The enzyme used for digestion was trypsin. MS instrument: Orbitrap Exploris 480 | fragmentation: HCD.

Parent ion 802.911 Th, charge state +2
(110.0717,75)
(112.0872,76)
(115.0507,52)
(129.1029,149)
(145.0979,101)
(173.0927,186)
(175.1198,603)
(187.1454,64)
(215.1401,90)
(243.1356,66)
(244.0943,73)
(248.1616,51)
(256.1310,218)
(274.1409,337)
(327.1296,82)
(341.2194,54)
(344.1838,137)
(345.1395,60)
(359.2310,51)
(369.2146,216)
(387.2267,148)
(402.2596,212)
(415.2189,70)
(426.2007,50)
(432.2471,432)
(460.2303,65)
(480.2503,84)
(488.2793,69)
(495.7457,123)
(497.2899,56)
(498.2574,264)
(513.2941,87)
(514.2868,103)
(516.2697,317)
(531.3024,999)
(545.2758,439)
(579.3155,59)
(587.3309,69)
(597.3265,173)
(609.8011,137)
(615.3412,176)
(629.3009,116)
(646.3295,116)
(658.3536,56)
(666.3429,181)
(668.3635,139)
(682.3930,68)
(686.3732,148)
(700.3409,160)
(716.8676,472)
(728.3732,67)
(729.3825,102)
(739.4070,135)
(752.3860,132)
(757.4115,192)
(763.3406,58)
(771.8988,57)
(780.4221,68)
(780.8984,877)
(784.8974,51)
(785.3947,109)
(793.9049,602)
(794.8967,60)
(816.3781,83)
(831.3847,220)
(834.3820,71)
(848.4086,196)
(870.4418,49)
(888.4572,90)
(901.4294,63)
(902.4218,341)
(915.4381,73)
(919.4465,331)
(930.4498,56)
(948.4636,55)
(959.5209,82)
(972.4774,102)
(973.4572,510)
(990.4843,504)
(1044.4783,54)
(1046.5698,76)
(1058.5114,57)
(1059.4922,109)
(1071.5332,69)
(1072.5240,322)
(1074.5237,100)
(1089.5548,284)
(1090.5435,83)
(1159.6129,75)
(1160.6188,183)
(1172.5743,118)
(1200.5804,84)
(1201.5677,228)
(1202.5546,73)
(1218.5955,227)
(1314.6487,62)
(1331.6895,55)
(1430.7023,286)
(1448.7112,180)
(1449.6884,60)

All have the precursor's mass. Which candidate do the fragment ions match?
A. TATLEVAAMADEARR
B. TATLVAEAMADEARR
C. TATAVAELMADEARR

(A)

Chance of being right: 99%
Peak annotations:
175.1198	y1
402.2596	y3
531.3024	y4
646.3295	y5
848.4086	y7
919.4465	y8
460.2303	y8(2+)
990.4843	y9
495.7457	y9(2+)
1089.5548	y10
545.2758	y10(2+)
1218.5955	y11
609.8011	y11(2+)
1331.6895	y12
666.3429	y12(2+)
716.8676	y13(2+)
752.3860	y14(2+)
173.0927	b2
274.1409	b3
387.2267	b4
516.2697	b5
615.3412	b6
686.3732	b7
757.4115	b8
888.4572	b9
1074.5237	b11
1430.7023	b14
513.2941	y4-H2O
629.3009	y5-NH3
700.3409	y6-NH3
831.3847	y7-NH3
901.4294	y8-H2O
902.4218	y8-NH3
972.4774	y9-H2O
973.4572	y9-NH3
1071.5332	y10-H2O
1072.5240	y10-NH3
1200.5804	y11-H2O
1201.5677	y11-NH3
1314.6487	y12-NH3
256.1310	b3-H2O
369.2146	b4-H2O
498.2574	b5-H2O
597.3265	b6-H2O
668.3635	b7-H2O
739.4070	b8-H2O
870.4418	b9-H2O
145.0979	a2
359.2310	a4
793.9049	p-H2O(2+)
187.1454	int. TL-CO
215.1401	int. TL
243.1356	int. LE
344.1838	int. TLE
415.2189	int. ATLE
112.0872	immonium R-NH3